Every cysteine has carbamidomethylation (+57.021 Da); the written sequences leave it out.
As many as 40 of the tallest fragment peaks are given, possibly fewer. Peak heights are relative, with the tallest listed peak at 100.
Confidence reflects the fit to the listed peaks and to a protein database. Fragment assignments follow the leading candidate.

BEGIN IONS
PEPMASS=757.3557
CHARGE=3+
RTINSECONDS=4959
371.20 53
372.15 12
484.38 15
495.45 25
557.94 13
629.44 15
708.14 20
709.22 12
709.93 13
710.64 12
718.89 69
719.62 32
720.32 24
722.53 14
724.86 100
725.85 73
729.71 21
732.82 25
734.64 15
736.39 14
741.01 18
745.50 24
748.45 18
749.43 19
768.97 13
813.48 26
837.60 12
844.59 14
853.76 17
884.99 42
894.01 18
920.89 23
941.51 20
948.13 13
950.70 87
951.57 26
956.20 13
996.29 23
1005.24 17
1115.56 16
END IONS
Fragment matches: 371.20 [y3]; 484.38 [y4]; 734.64 [y6]; 495.45 [y9^2+]; 729.71 [y13^2+]; 920.89 [y18^2+]; 1005.24 [y20^2+]; 813.48 [b9]; 557.94 [b12^2+]; 768.97 [b16^2+]; 894.01 [b18^2+]; 950.70 [b19^2+]; 884.99 [b18-18^2+]; 941.51 [b19-18^2+]; 629.44 [y11^2+ or y5-18]; 720.32 [b16-98^2+ or y13-18^2+]; 956.20 [y20-98^2+ or y19^2+]; 724.86 [parent-98^3+]; 372.15 [y3 isotope]
Putative peptide: TCPAPASGASLTS(+79.97)PSASYIPVR (confidence 0.60) / TCPAPASGASLT(+79.97)SPSASYIPVR (confidence 0.10) / TCPAPASGAS(+79.97)LTSPSASYIPVR (confidence 0.10) / none of these (confidence 0.20)
Precursor neutral mass: 2269.045 Da

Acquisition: The sample material stems from Mus musculus. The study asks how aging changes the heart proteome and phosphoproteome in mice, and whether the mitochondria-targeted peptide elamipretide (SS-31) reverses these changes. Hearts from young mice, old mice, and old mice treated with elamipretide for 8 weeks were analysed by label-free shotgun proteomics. Conditions of this sample: material: heart; extract: phosphopeptide enrichment (Fe-IMAC); method: LTQ Orbitrap Velos, CID ion trap MS/MS. The proteins underwent trypsin digestion. The peptide ions were fragmented by CID. Fragment m/z values are accurate only to about 0.5.